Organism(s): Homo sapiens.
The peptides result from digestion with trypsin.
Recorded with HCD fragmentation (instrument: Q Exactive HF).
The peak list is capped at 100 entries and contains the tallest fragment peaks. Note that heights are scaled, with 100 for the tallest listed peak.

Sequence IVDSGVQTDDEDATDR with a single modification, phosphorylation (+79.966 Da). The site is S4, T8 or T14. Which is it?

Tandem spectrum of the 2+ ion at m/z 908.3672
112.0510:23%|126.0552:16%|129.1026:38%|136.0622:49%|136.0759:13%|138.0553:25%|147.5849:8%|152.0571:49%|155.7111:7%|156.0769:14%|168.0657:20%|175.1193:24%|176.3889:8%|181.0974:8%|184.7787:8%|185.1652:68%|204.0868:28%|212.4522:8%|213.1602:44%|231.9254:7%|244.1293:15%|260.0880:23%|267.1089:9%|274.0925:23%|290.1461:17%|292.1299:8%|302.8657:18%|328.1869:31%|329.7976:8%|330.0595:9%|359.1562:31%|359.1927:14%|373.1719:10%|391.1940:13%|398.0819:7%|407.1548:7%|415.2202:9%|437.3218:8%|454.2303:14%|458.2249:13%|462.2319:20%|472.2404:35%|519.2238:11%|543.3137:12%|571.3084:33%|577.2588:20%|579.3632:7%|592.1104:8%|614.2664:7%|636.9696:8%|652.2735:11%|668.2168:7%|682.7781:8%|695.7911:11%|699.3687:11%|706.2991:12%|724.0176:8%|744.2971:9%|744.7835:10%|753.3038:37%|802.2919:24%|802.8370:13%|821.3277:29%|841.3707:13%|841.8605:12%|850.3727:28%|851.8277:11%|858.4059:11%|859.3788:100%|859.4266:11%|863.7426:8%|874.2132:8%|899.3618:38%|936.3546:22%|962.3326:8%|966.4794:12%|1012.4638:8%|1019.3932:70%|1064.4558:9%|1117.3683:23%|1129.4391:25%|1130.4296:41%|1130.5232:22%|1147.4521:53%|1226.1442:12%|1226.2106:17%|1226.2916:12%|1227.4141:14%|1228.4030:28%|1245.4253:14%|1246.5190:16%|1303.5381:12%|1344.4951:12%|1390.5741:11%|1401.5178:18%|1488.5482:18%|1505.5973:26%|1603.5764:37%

Localization to T8 is in line with b5 at 472.2404, b6 at 571.3084 and y9 at 1117.3683; localization to S4 is not. The assignment to T8 agrees with y4 at 462.2319, y7 at 821.3277 and y8 at 936.3546, while the assignment to T14 does not. The modified site is T8, giving IVDSGVQT(+79.97)DDEDATDR.

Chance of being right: 99%
Assigned peaks: 175.1193 y1; 185.1652 a2; 213.1602 b2; 244.1293 int. SGV; 260.0880 int. DSG; 290.1461 y2; 328.1869 b3; 359.1562 int. VDSG; 391.1940 y3; 415.2202 b4; 454.2303 b5-H2O; 462.2319 y4; 472.2404 b5; 543.3137 a6; 571.3084 b6; 577.2588 y5; 652.2735 y12-H3PO4^2; 695.7911 y13-H3PO4^2; 699.3687 b7; 706.2991 y6; 744.7835 y13^2; 753.3038 y14-H3PO4^2; 802.2919 y14^2; 802.8370 y15-H3PO4^2; 821.3277 y7; 851.8277 y15^2; 859.3788 parent-H3PO4^2; 899.3618 parent-H2O^2; 936.3546 y8; 1012.4638 b10-H3PO4; 1019.3932 y9-H3PO4; 1117.3683 y9; 1147.4521 y10-H3PO4; 1227.4141 y10-H2O; 1228.4030 y10-NH3; 1245.4253 y10; 1246.5190 y11-H3PO4; 1303.5381 y12-H3PO4; 1344.4951 y11; 1390.5741 y13-H3PO4; 1401.5178 y12; 1488.5482 y13; 1505.5973 y14-H3PO4; 1603.5764 y14